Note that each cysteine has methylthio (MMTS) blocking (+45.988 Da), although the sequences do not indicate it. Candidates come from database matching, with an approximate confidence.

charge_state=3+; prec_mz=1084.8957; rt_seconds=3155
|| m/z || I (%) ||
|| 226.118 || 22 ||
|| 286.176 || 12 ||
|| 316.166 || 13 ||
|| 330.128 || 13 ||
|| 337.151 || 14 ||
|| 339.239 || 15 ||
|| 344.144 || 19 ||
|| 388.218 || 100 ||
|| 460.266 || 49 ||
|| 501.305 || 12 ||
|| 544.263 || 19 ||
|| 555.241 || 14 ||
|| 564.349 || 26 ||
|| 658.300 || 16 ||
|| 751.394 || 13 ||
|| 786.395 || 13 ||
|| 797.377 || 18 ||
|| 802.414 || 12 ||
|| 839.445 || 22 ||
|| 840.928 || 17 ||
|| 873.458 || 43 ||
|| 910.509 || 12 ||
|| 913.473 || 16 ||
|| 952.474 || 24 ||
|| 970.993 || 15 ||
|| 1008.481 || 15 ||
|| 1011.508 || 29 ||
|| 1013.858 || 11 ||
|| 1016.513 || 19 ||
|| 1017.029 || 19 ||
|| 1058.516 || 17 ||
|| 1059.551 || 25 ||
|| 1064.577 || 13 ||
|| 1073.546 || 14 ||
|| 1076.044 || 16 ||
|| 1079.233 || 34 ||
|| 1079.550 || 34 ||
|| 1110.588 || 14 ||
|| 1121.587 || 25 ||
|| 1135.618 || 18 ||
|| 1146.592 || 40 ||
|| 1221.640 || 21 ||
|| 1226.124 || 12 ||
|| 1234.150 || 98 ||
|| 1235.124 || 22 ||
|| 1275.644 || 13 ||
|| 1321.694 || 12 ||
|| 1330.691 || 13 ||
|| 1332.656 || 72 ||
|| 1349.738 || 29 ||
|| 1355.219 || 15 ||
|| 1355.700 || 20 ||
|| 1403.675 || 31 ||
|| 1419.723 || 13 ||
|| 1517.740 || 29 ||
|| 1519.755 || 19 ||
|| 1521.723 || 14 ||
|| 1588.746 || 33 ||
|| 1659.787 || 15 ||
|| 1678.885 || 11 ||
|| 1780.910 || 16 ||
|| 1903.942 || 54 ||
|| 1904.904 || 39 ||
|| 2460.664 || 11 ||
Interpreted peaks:
- y24^2+, 1234.150
- y12, 1332.656
- y18, 1903.942
- y3, 460.266
- y7, 873.458
- y10, 1146.592
- p-NH3^3+, 1079.233
- y15, 1588.746
- y13, 1403.675
- b10, 1011.508
- b13, 1349.738
- y14, 1517.740
- int(PGAPIK), 564.349
- y9, 1059.551
- y21^2+, 1121.587
- y18^2+, 952.474
- int(PGA), 226.118
- b12, 1221.640
- y29^2+, 1519.755
- b5, 544.263
- y19^2+, 1016.513
- b6, 658.300
- int(PIK), 339.239
- y26^2+, 1355.219
- y16, 1659.787
- y27^2+, 1419.723
- b27-H2O^2+, 1330.691
- y11, 1275.644
- b7, 786.395
- int(AEE), 330.128
- int(PFA), 316.166
- y6, 802.414
- b25^2+, 1226.124
- b3, 286.176
Possible sequences:
- TIAEENKPGAPIKPFAANAGESSVANLDWVR, 99%
Modifications: none | Formula: C144H226N40O46 | Monoisotopic mass: 3251.6575 Da | Share of listed intensity explained: 61% | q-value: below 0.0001 | Protein: Succinate dehydrogenase [ubiquinone] flavoprotein subunit, mitochondrial (LOC103524445, A0A3Q0IHL7) | Protein's organism: Diaphorina citri | Observed mass: 3251.665 Da | Order not shown by the fragments: T1-I2, P8-A10, P11-I12, P14-F15, S23-V24, N26-D28, W29-R31

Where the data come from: The biological source of the sample is Diaphorina citri. Proteins were cut into peptides with trypsin. The spectra were recorded on Q Exactive.